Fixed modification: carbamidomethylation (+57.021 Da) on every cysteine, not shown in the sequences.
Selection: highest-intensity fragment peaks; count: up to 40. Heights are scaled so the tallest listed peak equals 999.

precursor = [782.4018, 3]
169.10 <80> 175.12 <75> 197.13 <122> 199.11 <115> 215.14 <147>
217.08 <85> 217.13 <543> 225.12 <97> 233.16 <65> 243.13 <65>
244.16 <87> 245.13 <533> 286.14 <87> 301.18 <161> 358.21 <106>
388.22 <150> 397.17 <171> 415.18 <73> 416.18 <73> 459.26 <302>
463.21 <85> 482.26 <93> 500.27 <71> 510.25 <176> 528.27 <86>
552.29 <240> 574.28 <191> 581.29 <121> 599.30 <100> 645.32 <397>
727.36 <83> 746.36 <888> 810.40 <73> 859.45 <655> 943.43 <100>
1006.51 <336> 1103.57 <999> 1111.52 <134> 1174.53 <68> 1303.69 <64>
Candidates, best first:
  ELDGLAQTDVSLPFITADASGPK: 0.99
Mods: none
Formula: C103H165N25O37
Monoisotopic mass: 2344.1798 Da
Explained intensity: 91%
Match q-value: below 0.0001
Observed mass: 2344.184 Da
Residues whose order the peaks leave open: E1-L2, D3-G4, T8-D9, S11-L12, P22-K23
Assigned peaks: 1103.57 -> y11 | 746.36 -> y8 | 859.45 -> y9 | 217.13 -> internal PF-28 | 245.13 -> internal PF | 645.32 -> y7 | 1006.51 -> y10 | 459.26 -> y5 | 552.29 -> y11^2 | 574.28 -> y6 | 510.25 -> b5-18 | 397.17 -> b4-18 | 301.18 -> y3 | 388.22 -> y4 | 215.14 -> a2 | 1111.52 -> b11-18 | 581.29 -> b6-18 | 358.21 -> internal LPF | 943.43 -> b9 | 599.30 -> b6 | 225.12 -> b2-18 | 286.14 -> internal LDG | 244.16 -> y2 | 528.27 -> b5 | 217.08 -> internal TD | 727.36 -> b7 | 416.18 -> internal AQTD | 810.40 -> b8-18 | 415.18 -> b4 | 500.27 -> a5 | 243.13 -> b2 | 1303.69 -> y13

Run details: The sample comes from Phaeodactylum tricornutum. Sample details: material: cells. The protein sample was treated with trypsin for digestion. The instrument used was Q Exactive Plus.